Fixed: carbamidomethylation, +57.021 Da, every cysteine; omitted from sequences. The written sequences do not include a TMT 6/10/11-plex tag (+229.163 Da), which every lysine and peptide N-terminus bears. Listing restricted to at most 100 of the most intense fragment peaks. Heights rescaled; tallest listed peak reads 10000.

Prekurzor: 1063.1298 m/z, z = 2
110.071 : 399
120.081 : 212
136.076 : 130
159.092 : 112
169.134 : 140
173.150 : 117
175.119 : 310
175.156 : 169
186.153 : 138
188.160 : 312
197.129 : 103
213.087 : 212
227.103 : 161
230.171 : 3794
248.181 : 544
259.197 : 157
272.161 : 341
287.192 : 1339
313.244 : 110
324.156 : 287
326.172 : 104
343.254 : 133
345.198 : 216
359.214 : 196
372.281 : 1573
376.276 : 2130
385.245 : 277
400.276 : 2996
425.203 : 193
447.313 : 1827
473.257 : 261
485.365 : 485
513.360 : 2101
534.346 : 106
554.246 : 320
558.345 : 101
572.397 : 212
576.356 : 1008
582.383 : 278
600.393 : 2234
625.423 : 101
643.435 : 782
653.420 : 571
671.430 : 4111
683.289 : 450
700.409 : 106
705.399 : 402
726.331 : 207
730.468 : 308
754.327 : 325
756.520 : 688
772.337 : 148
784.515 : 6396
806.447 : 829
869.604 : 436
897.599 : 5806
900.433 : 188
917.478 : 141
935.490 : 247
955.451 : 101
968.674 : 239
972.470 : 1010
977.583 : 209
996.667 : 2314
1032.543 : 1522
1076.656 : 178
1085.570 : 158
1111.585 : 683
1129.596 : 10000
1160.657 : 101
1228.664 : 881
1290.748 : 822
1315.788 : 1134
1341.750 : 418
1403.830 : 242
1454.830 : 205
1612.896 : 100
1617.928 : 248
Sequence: GIISALLVPPETEEAK
ID confidence: firm
Mods: only the fixed ones; Chemical formula: C91[13C]8H167N19[15N]2O29; Calculated mass: 2124.2448 Da; Precursor error: +0.1 ppm; Share of listed intensity explained: 86%; Bond coverage: 15 of 15; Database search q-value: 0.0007; Residues whose order the peaks leave open: none
Peak assignments: 169.134 [int VP-28]; 197.129 [int VP]; 227.103 [int PE]; 230.171 [intact tag]; 259.197 [a1]; 272.161 [int ISA]; 287.192 [b1]; 324.156 [int PPE]; 372.281 [a2]; 376.276 [y1]; 385.245 [int IISA]; 400.276 [b2]; 425.203 [int PPET]; 447.313 [y2]; 485.365 [a3]; 513.360 [b3]; 554.246 [int PPETE]; 558.345 [y3-18]; 572.397 [a4]; 576.356 [y3]; 582.383 [b4-18]; 600.393 [b4]; 643.435 [a5]; 653.420 [b5-18]; 671.430 [b5]; 683.289 [int PPETEE]; 705.399 [y4]; 756.520 [a6]; 784.515 [b6]; 806.447 [y5]; 869.604 [a7]; 897.599 [b7]; 917.478 [y6-18]; 935.490 [y6]; 968.674 [a8]; 996.667 [b8]; 1032.543 [y7]; 1111.585 [y8-18]; 1129.596 [y8]; 1228.664 [y9]; 1341.750 [y10]; 1454.830 [y11]; 1612.896 [y13]

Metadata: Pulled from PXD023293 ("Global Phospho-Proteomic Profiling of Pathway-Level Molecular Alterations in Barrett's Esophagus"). Species: Homo sapiens. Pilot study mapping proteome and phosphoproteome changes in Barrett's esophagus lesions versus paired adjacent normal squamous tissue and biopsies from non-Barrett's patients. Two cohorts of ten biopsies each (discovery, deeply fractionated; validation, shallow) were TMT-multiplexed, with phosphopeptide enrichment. Experimental condition: material: esophageal biopsy; multiplexed: Barrett's esophagus, paired adjacent normal and non-Barrett's control biopsies. The digest was prepared with trypsin. Instrument of acquisition: Q Exactive HF-X. Note that fragments of known charge are reported as if singly charged.